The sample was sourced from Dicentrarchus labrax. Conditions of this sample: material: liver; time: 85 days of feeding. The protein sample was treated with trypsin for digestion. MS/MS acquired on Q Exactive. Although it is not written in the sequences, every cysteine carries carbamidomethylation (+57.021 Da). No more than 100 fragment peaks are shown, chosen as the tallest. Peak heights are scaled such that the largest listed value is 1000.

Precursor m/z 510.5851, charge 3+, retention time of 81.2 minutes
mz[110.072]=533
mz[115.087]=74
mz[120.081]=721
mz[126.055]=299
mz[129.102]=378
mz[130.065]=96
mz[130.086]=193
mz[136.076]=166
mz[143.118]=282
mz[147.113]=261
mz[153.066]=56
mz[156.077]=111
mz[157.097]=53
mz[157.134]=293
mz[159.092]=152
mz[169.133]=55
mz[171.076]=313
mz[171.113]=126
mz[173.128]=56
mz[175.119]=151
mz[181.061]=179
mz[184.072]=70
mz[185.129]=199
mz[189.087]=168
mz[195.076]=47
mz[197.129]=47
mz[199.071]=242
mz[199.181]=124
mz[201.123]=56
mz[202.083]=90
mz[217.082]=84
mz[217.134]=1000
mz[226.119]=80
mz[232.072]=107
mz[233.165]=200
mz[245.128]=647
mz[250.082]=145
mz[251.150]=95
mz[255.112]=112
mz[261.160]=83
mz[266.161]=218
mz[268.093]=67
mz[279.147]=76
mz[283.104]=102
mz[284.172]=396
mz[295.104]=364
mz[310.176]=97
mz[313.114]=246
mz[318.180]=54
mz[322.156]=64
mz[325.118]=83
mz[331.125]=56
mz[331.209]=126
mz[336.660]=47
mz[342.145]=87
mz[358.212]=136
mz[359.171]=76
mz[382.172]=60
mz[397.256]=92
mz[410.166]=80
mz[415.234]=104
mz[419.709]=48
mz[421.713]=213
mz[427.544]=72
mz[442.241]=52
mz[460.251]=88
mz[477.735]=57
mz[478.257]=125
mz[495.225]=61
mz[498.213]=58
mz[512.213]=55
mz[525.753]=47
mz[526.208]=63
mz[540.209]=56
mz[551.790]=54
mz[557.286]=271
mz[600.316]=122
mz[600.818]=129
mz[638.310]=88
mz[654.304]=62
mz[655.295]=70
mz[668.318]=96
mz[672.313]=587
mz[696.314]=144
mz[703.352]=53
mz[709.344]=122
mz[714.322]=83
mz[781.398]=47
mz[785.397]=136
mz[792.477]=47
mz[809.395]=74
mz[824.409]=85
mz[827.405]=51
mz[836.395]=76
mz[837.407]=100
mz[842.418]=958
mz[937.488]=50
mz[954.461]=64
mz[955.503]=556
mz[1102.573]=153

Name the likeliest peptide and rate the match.
#1 ESNPFLGIDCLHK - almost certain, 99%

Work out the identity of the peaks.
y1 147.113, y2 284.172, y3 397.256, y4 557.286, y4++ 279.147, y5 672.313, y5++ 336.660, y6 785.397, y7 842.418, y7++ 421.713, y8 955.503, y8++ 478.257, y9 1102.573, y9++ 551.790, y10++ 600.316, b2 217.082, b3 331.125, y1-H2O 129.102, y1-NH3 130.086, y2-H2O 266.161, y5-H2O 654.304, y7-H2O 824.409, y8-H2O 937.488, b2-H2O 199.071, b3-H2O 313.114, b4-H2O 410.166, a2 189.087, int LG-CO 143.118, int LG 171.113, int SN-H2O 184.072, int SN 202.083, int PF-CO 217.134, int FL-CO 233.165, int PF 245.128, int LH 251.150, int FL 261.160, int FLG 318.180, int PFL 358.212, int NPF 359.171, int PFLG 415.234, int DCLH 526.208, immonium H 110.072, immonium F 120.081, y10++ iso1 600.818

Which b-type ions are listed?
b2 and b3.

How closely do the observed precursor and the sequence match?
Computed m/z 510.5854, giving -0.6 ppm error.

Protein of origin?
T-complex protein 1 subunit epsilon (A0A8C4HYI5), residues 510 to 522 (other genes whose proteins hold it: 3).

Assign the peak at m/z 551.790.
What appears at m/z 551.790 is y9++, namely the last 9 residues (FLGIDCLHK), charge 2+.